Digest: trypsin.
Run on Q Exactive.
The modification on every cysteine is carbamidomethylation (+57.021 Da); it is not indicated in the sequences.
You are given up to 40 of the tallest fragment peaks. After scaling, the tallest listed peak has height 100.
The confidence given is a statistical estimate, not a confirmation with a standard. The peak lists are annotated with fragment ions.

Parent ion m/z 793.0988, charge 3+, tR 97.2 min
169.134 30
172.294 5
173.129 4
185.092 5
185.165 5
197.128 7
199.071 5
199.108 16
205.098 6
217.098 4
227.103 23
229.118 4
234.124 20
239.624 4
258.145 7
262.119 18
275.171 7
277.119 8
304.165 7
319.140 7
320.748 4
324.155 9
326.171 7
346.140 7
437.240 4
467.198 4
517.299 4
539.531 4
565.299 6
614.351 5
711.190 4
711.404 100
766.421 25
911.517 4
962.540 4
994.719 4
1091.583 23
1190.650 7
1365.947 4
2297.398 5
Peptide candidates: no confident match
Measured neutral mass: 2376.275 Da